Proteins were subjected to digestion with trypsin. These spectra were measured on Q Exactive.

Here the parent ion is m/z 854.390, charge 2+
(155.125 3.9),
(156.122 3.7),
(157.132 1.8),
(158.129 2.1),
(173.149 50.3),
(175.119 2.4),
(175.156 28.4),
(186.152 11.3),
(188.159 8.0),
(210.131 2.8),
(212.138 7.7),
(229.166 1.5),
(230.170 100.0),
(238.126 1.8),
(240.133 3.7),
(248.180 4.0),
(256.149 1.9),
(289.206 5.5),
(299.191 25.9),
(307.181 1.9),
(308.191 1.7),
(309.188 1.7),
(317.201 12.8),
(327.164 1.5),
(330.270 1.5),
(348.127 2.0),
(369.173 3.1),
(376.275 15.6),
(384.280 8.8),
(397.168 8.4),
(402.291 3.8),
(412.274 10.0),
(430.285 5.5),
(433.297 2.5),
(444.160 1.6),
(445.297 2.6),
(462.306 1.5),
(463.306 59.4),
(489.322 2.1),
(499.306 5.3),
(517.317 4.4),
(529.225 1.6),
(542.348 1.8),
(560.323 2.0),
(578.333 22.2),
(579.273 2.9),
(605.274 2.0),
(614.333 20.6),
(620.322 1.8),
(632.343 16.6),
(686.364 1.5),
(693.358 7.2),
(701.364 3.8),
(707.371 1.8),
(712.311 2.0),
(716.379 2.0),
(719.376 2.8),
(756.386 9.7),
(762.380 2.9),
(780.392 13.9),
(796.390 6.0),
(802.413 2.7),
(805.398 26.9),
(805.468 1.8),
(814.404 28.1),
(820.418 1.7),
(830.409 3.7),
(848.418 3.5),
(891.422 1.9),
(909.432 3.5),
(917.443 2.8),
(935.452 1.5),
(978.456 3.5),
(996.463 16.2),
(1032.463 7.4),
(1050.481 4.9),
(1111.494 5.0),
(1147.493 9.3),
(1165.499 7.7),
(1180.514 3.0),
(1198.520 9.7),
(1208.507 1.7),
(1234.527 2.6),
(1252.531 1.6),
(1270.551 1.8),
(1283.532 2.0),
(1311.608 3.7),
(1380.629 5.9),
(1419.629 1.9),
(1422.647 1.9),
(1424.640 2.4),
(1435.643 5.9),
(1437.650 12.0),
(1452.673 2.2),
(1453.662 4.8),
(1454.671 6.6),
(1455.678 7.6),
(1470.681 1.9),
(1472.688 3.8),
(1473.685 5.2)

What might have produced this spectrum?
(tmt)-S(ph)LSDSESDDSK(tmt)
Estimated confidence: 95%

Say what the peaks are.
[(230.170, "intact tag"), (369.173, "a1"), (376.275, "y1"), (397.168, "b1"), (412.274, "b2-H3PO4"), (445.297, "y2-H2O"), (463.306, "y2"), (499.306, "b3-H3PO4"), (560.323, "y3-H2O"), (578.333, "y3"), (579.273, "b3-H2O"), (614.333, "b4-H3PO4"), (693.358, "y4"), (701.364, "b5-H3PO4"), (712.311, "b4"), (762.380, "y5-H2O"), (780.392, "y5"), (805.398, "precursor-H3PO4^2"), (830.409, "b6-H3PO4"), (891.422, "y6-H2O"), (909.432, "y6"), (917.443, "b7-H3PO4"), (978.456, "y7-H2O"), (996.463, "y7"), (1032.463, "b8-H3PO4"), (1111.494, "y8"), (1147.493, "b9-H3PO4"), (1180.514, "y9-H2O"), (1198.520, "y9"), (1234.527, "b10-H3PO4"), (1311.608, "y10")]

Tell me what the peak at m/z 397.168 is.
At m/z 397.168 the ion is b1, which denotes the first residue (S), charge 1+.

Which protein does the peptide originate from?
Chromobox protein homolog 3 (CBX3, Q13185), residues 93 to 103.

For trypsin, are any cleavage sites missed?
None.

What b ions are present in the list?
b1 and b4.